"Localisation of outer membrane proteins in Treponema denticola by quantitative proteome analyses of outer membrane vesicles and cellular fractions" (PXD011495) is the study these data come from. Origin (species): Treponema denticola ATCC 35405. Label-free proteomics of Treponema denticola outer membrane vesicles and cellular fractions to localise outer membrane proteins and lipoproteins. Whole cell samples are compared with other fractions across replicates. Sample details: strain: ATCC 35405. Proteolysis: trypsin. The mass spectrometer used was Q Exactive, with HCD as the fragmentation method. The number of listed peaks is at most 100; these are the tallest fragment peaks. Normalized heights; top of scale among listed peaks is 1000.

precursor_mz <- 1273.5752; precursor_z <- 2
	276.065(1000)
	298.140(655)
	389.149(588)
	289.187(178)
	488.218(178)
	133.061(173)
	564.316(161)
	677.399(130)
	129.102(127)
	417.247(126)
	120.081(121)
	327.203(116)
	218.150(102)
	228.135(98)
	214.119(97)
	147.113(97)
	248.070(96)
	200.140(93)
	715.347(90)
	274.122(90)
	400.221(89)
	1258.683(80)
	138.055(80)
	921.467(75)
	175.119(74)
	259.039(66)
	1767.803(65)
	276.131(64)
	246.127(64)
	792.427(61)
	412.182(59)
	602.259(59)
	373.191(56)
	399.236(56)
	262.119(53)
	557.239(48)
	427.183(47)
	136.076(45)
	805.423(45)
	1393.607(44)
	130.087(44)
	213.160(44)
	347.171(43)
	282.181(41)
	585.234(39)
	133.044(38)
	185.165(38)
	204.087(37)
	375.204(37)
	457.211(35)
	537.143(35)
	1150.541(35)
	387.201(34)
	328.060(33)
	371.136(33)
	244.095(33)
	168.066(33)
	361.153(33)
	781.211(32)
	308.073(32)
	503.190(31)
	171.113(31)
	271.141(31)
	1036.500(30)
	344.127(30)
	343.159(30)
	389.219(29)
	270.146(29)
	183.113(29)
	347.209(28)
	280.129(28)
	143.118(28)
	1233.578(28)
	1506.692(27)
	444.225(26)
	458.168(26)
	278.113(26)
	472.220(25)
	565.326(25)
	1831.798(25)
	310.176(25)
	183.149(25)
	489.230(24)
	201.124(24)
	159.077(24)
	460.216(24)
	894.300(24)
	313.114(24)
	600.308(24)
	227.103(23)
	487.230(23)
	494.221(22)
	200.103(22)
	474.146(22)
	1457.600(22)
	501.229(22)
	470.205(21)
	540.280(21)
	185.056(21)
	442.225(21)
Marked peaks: 147.113 y1 | 218.150 y2 | 289.187 y3 | 417.247 y4 | 564.316 y5 | 677.399 y6 | 792.427 y7 | 921.467 y8 | 1036.500 y9 | 1150.541 y10 | 1457.600 y12 | 1831.798 y16 | 276.065 b2 | 389.149 b3 | 488.218 b4 | 602.259 b5 | 715.347 b6 | 129.102 y1-H2O | 130.087 y1-NH3 | 200.140 y2-H2O | 201.124 y2-NH3 | 399.236 y4-H2O | 400.221 y4-NH3 | 1233.578 y11-CH4SO | 1393.607 y12-CH4SO | 1506.692 y13-CH4SO | 1767.803 y16-CH4SO | 371.136 b3-H2O | 470.205 b4-H2O | 585.234 b5-NH3 | 248.070 a2 | 361.153 a3 | 143.118 int. IG-CO | 171.113 int. IG | 185.165 int. IV-CO | 200.103 int. QA | 213.160 int. IV | 214.119 int. VN | 228.135 int. NI | 246.127 int. C[Carbamidomethyl]I-CO | 262.119 int. GGF | 271.141 int. QAA | 274.122 int. C[Carbamidomethyl]I | 308.073 int. C[Carbamidomethyl]M[Oxidation] | 327.203 int. IVN | 347.171 int. FQA | 373.191 int. C[Carbamidomethyl]IV | 375.204 int. IGGF | 389.219 int. LFQ | 474.146 int. NDED | 487.230 int. C[Carbamidomethyl]IVN | 537.143 int. C[Carbamidomethyl]M[Oxidation]ND | 120.081 imm(F) | 133.044 imm(C(cam))
Best match: DC[Carbamidomethyl]IVNIGGFLC[Carbamidomethyl]M[Oxidation]NDEDLFQAAK (confident, 99%)
PTMs: carbamidomethylation on C2, carbamidomethylation on C11 and oxidation on M12
Precursor mass error: +2.8 ppm
Intensity explained: 68%
Backbone bonds with an ion: 16 of 21
Measured neutral mass: 2545.136 Da